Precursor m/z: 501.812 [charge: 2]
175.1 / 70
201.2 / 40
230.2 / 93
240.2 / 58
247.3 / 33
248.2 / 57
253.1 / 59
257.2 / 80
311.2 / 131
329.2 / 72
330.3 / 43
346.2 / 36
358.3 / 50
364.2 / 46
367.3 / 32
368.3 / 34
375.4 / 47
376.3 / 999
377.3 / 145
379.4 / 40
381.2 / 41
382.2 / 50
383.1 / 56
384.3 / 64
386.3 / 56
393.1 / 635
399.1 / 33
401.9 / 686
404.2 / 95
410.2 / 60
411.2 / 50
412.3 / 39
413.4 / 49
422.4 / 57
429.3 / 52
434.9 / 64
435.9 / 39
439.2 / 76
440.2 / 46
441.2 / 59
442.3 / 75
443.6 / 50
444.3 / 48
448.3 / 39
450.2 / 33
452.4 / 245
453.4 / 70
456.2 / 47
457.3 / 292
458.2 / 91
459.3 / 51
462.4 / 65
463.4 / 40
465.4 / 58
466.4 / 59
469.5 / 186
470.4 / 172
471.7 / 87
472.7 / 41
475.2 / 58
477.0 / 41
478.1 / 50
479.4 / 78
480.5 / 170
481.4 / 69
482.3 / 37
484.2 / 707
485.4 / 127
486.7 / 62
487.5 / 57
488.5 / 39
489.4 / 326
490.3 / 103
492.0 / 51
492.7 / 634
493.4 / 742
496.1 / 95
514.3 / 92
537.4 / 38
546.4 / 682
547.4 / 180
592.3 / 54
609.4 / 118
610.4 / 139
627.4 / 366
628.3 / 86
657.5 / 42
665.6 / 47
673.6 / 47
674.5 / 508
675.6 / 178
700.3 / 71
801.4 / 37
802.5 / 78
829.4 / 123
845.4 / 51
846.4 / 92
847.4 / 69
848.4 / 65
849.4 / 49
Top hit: VTQQGLK[TMT6plex] - 99%
Molecular formula: C41[13C]4H80N11[15N]O13; Monoisotopic mass: 1001.6072 Da; From protein: Fatty acid synthase (FASN, P49327); Taxon: Homo sapiens
Matched peaks:
376.3 y1
401.9 y5^2
546.4 y3
492.7 prec-18^2
674.5 y4
627.4 b6
489.4 y2
457.3 b4
452.4 y6^2
547.4 y3 13C
675.6 y4 13C
377.3 y1 13C
610.4 b6-17
311.2 b3-18
609.4 b6-18
490.3 y2 13C
514.3 b5
458.2 b4 13C
628.3 b6 13C
802.5 y5
439.2 b4-18
329.2 b3
358.3 y1-18
657.5 y4-17
201.2 b2

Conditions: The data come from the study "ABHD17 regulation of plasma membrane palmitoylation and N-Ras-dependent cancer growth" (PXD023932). Sample species: Homo sapiens. The sample: strain: OCI-AML3; material: cells. Digested with trypsin. Dissociation method: CID. Expect fragment mass errors of up to 0.5 m/z.